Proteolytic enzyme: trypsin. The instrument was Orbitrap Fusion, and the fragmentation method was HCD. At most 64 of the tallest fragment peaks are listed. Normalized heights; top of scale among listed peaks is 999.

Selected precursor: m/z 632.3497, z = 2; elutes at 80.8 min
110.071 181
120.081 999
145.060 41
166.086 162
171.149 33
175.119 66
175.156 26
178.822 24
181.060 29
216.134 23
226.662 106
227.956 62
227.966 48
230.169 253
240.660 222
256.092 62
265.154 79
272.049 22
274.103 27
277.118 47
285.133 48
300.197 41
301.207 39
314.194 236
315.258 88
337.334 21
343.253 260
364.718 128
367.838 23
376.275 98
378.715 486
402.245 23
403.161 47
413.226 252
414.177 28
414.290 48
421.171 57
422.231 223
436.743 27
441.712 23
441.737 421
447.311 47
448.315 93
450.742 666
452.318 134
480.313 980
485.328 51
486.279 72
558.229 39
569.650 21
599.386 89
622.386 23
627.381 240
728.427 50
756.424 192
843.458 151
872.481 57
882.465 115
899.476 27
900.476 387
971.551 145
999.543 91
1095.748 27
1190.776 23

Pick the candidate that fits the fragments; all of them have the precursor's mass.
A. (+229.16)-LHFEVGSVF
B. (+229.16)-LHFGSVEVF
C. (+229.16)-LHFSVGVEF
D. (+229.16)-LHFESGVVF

(D)
Tally of matched b and y ions: 8 for A, 6 for B, 4 for C and 12 for D.

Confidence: high, 99%
Ions assigned:
mz,ion
110.071,imm(H)
120.081,imm(F)
145.060,internal SG
166.086,y1
230.169,whole tag
256.092,internal ESG-H2O
265.154,y2
274.103,internal ESG
277.118,internal FE
285.133,internal HF
315.258,a1
343.253,b1
378.715,b4++
413.226,b5-H2O++
414.177,internal HFE
421.171,internal FESG
422.231,b5++
441.737,b6-H2O++
450.742,b6++
452.318,a2
480.313,b2
599.386,a3
627.381,b3
728.427,a4
756.424,b4
843.458,b5
872.481,a6
882.465,b6-H2O
900.476,b6
971.551,a7
999.543,b7